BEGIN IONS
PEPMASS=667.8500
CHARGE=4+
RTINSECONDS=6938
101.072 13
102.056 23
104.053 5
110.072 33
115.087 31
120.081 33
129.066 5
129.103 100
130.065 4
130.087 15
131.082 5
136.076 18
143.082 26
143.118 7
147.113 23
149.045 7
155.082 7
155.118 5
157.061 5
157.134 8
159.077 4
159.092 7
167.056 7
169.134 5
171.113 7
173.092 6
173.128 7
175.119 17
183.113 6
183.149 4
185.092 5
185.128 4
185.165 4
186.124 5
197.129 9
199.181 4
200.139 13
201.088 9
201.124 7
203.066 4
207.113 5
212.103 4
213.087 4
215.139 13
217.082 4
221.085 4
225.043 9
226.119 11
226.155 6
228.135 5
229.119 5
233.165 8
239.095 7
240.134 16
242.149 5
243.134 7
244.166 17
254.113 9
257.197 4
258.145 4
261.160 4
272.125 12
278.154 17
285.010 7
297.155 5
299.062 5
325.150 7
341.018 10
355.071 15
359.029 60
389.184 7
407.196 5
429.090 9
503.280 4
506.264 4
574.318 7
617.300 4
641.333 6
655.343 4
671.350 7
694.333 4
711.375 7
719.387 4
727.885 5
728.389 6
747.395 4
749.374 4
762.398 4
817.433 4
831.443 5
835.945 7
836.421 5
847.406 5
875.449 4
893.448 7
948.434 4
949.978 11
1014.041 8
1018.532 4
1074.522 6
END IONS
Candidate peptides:
* AAELEKKLDSELTARHELQVEMK | 0.90
Mods: none | Molecular formula: C114H194N32O39S | Mass error: -7.2 ppm | Bond coverage: 13 of 22 | Taxon: Homo sapiens | Stretches of unproven order: L4-K6, S10-E11, T13-E17, L18-Q19
Peak assignments:
101.07 → immonium Q
102.06 → immonium E
104.05 → immonium M
110.07 → immonium H
115.09 → a2
129.10 → y1-H2O
130.09 → y1-NH3
143.08 → b2
147.11 → y1
254.11 → b3-H2O
272.13 → b3
278.15 → y2
389.18 → y3-H2O
407.20 → y3
506.26 → y4
617.30 → y5-NH3
641.33 → b17^3
655.34 → b12-H2O^2
671.35 → y11^2
719.39 → y12-NH3^2
727.89 → y12^2
728.39 → y12^2+i
747.40 → y6
835.95 → y14^2
893.45 → y15^2
949.98 → y16^2
1014.04 → y17^2

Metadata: The sample comes from Homo sapiens. Recorded for this sample: material: peripheral blood mononuclear cells; treatment: inflammatory stimulation; extract: cytoplasmic protein fraction; method: Q Exactive, shotgun LC-MS/MS. Protein digestion was performed with trypsin. Fragmentation type: HCD.